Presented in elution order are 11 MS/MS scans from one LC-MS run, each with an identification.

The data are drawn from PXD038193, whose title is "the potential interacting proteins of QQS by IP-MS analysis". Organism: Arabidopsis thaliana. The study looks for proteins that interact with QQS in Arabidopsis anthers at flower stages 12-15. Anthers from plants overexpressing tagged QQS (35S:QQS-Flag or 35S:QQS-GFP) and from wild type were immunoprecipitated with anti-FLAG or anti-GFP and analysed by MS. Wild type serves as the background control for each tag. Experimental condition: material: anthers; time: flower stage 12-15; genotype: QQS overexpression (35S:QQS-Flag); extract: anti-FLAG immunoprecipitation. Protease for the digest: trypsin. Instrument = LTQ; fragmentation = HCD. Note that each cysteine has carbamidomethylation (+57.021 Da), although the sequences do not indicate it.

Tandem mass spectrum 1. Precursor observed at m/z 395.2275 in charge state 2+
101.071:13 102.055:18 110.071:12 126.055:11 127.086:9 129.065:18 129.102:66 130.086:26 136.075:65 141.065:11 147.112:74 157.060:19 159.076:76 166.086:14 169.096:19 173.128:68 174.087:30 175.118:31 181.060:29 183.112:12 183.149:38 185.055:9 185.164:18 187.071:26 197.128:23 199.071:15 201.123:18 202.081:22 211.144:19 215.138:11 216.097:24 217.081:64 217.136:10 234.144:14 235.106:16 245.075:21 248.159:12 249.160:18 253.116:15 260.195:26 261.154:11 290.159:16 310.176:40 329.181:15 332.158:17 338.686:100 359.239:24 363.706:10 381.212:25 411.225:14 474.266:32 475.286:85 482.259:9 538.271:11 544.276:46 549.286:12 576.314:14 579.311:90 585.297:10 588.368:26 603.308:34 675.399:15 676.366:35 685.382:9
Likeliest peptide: NSISQIK - 0.90 / IPPAYTK - 0.05
Precursor mass error: +1.6 ppm | Intensity explained: 23% | Bonds covered: 5 of 6
Fragment ions (top candidate): 475.286 -> y_4; 147.112 -> y_1; 129.102 -> y_1-H2O; 174.087 -> a_2; 130.086 -> y_1-NH3; 588.368 -> y_5; 260.195 -> y_2; 202.081 -> b_2; 675.399 -> y_6; 101.071 -> Imm-Q; 185.055 -> b_2-NH3

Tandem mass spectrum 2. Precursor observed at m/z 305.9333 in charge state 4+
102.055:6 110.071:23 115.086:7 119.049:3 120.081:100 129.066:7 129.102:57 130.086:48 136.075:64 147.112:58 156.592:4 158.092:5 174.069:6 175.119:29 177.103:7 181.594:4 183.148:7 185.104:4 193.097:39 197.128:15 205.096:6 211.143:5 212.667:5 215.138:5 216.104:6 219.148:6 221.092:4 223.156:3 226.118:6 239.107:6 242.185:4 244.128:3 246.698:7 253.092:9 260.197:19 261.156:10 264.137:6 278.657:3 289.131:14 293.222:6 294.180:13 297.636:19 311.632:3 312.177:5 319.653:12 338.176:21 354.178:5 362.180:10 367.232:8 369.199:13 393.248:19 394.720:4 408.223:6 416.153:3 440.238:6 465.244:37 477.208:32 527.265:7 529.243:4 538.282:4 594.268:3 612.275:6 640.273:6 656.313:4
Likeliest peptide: LKPLLESAGHR - 0.90
Precursor mass error: +0.3 ppm | Intensity explained: 14% | Bonds covered: 7 of 10
Fragment ions: 175.119 -> y_1; 110.071 -> Imm-H; 369.199 -> y_3; 319.653 -> y_6-H2O++; 527.265 -> y_5; 102.055 -> Imm-E; 440.238 -> y_4; 264.137 -> y_5++; 158.092 -> y_1-NH3; 312.177 -> y_2; 242.185 -> b_2; 185.104 -> y_3++; 156.592 -> y_2++; 656.313 -> y_6

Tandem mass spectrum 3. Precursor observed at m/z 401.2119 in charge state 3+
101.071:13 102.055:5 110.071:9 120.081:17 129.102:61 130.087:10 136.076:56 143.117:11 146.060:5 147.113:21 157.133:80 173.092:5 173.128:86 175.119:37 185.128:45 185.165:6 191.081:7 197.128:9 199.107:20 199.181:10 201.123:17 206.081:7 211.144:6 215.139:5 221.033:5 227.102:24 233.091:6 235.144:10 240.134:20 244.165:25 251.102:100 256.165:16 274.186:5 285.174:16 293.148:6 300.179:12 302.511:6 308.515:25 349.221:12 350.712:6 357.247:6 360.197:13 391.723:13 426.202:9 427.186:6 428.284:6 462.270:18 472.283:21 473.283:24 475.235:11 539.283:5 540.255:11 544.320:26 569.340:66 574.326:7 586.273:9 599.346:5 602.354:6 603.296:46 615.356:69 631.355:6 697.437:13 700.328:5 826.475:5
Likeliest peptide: DYPEKPPTVR - 0.99
Precursor mass error: -0.0 ppm | Intensity explained: 30% | Bonds covered: 7 of 9
Fragment ions: 251.102 -> a_2; 569.340 -> y_5; 136.076 -> Imm-Y; 175.119 -> y_1; 308.515 -> y_8+++; 472.283 -> y_4; 462.270 -> y_8++; 285.174 -> y_5++; 697.437 -> y_6; 349.221 -> y_6++; 826.475 -> y_7; 102.055 -> Imm-E; 274.186 -> y_2

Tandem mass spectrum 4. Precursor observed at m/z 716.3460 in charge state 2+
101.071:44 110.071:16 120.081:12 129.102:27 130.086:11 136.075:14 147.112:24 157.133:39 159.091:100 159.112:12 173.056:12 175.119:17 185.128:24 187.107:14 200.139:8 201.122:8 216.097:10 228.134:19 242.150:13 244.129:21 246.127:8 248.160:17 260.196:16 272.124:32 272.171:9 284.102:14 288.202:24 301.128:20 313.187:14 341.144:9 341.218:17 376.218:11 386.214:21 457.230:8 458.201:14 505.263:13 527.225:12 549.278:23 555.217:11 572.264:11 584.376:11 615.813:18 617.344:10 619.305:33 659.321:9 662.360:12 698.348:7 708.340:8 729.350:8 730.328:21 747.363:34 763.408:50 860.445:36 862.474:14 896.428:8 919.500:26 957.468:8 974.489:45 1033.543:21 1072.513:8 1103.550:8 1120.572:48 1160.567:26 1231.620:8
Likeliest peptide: DGVWNLQNEQTK - 0.99
Precursor mass error: -1.1 ppm | Intensity explained: 43% | Bonds covered: 10 of 11
Fragment ions: 159.091 -> Imm-W; 974.489 -> y_8; 101.071 -> Imm-Q; 860.445 -> y_7; 747.363 -> y_6; 619.305 -> y_5; 272.124 -> b_3; 129.102 -> y_1-H2O; 1160.567 -> y_9; 147.112 -> y_1; 244.129 -> a_3; 248.160 -> y_2; 458.201 -> b_4; 505.263 -> y_4; 173.056 -> b_2; 376.218 -> y_3; 555.217 -> b_5-NH3; 130.086 -> y_1-NH3; 729.350 -> y_6-H2O; 957.468 -> y_8-NH3

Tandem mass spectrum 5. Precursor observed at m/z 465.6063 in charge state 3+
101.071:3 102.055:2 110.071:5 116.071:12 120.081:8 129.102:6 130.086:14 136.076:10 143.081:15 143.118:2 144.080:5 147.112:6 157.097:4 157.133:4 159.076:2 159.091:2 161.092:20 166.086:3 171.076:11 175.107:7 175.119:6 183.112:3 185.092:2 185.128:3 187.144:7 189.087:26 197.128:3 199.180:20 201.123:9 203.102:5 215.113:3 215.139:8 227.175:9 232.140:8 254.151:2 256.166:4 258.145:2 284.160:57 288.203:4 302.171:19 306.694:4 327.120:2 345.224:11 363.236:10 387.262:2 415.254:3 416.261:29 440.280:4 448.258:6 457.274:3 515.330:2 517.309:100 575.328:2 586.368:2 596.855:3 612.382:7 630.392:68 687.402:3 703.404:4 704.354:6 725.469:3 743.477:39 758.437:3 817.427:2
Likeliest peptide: TTLALHAIAEVQK - 0.90
Precursor mass error: +3.0 ppm | Intensity explained: 10% | Bonds covered: 4 of 12
Fragment ions: 130.086 -> y_1-NH3; 175.107 -> a_2; 129.102 -> y_1-H2O; 147.112 -> y_1; 110.071 -> Imm-H; 203.102 -> b_2; 596.855 -> y_11++; 101.071 -> Imm-Q; 758.437 -> y_7; 687.402 -> y_6; 258.145 -> y_2-NH3; 185.092 -> b_2-H2O; 102.055 -> Imm-E

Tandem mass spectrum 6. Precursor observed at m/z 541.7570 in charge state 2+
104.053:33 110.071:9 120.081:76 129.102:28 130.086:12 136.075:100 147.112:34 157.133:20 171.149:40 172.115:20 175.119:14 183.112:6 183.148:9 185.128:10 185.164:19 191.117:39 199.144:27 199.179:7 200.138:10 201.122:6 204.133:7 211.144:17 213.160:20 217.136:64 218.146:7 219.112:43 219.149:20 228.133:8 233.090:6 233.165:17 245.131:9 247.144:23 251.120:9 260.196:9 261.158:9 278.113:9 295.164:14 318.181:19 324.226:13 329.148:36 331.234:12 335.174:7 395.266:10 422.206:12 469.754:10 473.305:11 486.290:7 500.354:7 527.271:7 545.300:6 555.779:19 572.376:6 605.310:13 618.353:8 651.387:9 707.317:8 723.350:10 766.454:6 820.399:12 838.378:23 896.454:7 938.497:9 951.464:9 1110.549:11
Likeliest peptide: MLDGMLSMGK - 0.99
Precursor mass error: +2.2 ppm | Intensity explained: 22% | Bonds covered: 7 of 9
Fragment ions: 217.136 -> a_2; 147.112 -> y_1; 104.053 -> Imm-M; 129.102 -> y_1-H2O; 838.378 -> y_8; 130.086 -> y_1-NH3; 422.206 -> y_4; 723.350 -> y_7; 245.131 -> b_2; 951.464 -> y_9; 204.133 -> y_2; 335.174 -> y_3

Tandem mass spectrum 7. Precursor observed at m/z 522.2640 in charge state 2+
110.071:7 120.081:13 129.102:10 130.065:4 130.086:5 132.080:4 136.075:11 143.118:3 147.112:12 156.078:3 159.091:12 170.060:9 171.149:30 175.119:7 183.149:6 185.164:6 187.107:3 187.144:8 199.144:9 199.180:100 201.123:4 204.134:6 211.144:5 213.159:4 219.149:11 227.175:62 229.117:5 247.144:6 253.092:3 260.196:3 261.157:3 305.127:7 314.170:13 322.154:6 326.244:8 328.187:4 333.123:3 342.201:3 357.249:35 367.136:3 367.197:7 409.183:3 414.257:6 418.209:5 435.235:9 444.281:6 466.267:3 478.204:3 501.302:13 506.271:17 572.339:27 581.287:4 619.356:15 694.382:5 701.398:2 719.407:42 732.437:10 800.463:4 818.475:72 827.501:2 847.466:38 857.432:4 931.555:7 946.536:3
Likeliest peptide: WYIDVYGK - 0.90
Precursor mass error: +1.0 ppm | Intensity explained: 13% | Bonds covered: 7 of 7
Fragment ions: 159.091 -> Imm-W; 147.112 -> y_1; 136.075 -> Imm-Y; 129.102 -> y_1-H2O; 435.235 -> a_3; 367.197 -> y_3; 204.134 -> y_2; 322.154 -> a_2; 694.382 -> y_6; 130.086 -> y_1-NH3; 581.287 -> y_5; 857.432 -> y_7; 466.267 -> y_4; 187.107 -> y_2-NH3

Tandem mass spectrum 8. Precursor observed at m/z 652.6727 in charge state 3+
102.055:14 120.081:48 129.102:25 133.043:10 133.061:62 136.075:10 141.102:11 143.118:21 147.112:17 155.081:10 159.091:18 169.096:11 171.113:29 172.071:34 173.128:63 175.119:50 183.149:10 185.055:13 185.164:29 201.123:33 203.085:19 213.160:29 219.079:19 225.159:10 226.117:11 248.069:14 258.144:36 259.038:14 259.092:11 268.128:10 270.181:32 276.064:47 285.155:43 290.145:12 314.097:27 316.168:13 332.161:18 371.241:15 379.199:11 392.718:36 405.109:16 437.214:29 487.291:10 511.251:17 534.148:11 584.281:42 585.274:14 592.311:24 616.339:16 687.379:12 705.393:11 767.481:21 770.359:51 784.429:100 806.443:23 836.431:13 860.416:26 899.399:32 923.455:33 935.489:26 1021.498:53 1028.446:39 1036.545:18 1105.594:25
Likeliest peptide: VLVTGTGPMGCVPAELAQR - 0.90
Precursor mass error: -0.3 ppm | Intensity explained: 18% | Bonds covered: 5 of 18
Fragment ions: 784.429 -> y_7; 175.119 -> y_1; 392.718 -> y_7++; 185.164 -> a_2; 213.160 -> b_2; 616.339 -> y_5; 102.055 -> Imm-E; 687.379 -> y_6; 133.043 -> Imm-C(cam)
Probably mixed in: DCEEWFFDR, charge 2, m/z 652.26; its peaks: 276.064 -> b_2; 290.145 -> y_2; 405.109 -> b_3; 437.214 -> y_3; 534.148 -> b_4; 584.281 -> y_4; 770.359 -> y_5; 899.399 -> y_6; 1028.446 -> y_7

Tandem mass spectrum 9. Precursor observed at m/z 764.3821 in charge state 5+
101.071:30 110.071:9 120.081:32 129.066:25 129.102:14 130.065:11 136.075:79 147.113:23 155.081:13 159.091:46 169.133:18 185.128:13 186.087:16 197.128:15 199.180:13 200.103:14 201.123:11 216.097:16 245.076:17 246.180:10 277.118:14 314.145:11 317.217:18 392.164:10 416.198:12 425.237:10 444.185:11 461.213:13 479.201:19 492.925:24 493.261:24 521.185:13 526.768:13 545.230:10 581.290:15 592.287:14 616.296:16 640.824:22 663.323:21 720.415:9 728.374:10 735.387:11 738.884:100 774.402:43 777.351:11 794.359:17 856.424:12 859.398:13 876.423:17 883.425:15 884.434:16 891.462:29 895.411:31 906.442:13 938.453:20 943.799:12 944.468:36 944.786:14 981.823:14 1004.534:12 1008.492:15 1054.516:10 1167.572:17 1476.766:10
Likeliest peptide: GAANFTSQVIIMNHPGQIGNGYAPVLDCHTSHIAVK - 0.90
Precursor mass error: -2.3 ppm | Intensity explained: 57% | Bonds covered: 15 of 35
Fragment ions: 738.884 -> y_13++; 136.075 -> Imm-Y; 774.402 -> y_14++; 120.081 -> Imm-F; 101.071 -> a_2; 129.066 -> b_2; 493.261 -> y_13+++ isotope; 492.925 -> y_13+++; 147.113 -> y_1; 640.824 -> y_11++; 169.133 -> int PV-CO; 317.217 -> y_3; 876.423 -> b_9; 216.097 -> int SQ; 186.087 -> int AN; 197.128 -> int PV; 200.103 -> b_3; 129.102 -> y_1-H2O; 526.768 -> y_9++; 185.128 -> int IA; 859.398 -> b_9-NH3; 155.081 -> int PG; 461.213 -> b_5; 943.799 -> y_26+++; 777.351 -> b_8; 444.185 -> b_5-NH3; 314.145 -> b_4; 1476.766 -> y_13; 246.180 -> y_2; 425.237 -> int PVLD; 1054.516 -> b_21++; 545.230 -> b_6-NH3; 110.071 -> Imm-H

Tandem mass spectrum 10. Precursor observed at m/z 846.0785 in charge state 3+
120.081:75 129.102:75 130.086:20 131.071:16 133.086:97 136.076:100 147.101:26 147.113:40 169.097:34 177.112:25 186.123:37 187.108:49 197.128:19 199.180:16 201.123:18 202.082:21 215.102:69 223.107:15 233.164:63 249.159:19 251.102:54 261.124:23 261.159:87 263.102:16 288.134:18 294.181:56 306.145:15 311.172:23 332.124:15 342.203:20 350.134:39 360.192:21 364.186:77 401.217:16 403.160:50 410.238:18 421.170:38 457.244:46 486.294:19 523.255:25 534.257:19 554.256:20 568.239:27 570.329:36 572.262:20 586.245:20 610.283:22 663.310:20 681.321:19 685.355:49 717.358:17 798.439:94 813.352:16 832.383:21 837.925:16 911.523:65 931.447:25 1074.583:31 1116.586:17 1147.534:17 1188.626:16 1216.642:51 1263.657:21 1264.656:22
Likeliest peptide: VDGDGKPYVTDNSNYIIDLYFK - 0.99
Precursor mass error: -1.3 ppm | Intensity explained: 48% | Bonds covered: 14 of 21
Fragment ions: 136.076 -> Imm-Y; 798.439 -> y_6; 364.186 -> int YVT; 120.081 -> Imm-F; 129.102 -> y_1-H2O; 215.102 -> b_2; 911.523 -> y_7; 294.181 -> y_2; 685.355 -> y_5; 187.108 -> a_2; 457.244 -> y_3; 147.113 -> y_1; 570.329 -> y_4; 1074.583 -> y_8; 931.447 -> b_9; 360.192 -> int PYV; 832.383 -> b_8; 130.086 -> y_1-NH3; 572.262 -> b_6; 554.256 -> b_6-H2O; 342.203 -> int IID; 1147.534 -> b_11; 1188.626 -> y_9; 813.352 -> b_15++

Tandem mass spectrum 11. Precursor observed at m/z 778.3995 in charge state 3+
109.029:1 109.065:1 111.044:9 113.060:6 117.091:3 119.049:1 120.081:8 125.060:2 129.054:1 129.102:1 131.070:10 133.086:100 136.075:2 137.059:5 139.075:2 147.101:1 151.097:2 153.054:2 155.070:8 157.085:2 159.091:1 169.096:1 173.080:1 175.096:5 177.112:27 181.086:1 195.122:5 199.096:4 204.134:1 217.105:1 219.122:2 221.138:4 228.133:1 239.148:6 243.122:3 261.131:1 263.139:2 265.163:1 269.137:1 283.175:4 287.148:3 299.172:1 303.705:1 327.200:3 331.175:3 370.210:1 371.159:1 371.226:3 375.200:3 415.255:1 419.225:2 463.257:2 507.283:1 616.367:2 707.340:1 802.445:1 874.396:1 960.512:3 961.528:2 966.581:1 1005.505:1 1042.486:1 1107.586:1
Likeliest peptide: LNAAICCAPALAFGTWGLLEGK - 0.90
Precursor mass error: +2.5 ppm | Intensity explained: 9% | Bonds covered: 10 of 21
Fragment ions: 120.081 -> Imm-F; 960.512 -> y_9; 616.367 -> y_6; 228.133 -> b_2; 204.134 -> y_2; 299.172 -> b_3; 1107.586 -> y_10; 159.091 -> Imm-W; 370.210 -> b_4; 802.445 -> y_7; 1042.486 -> b_10; 129.102 -> y_1-H2O; 874.396 -> b_8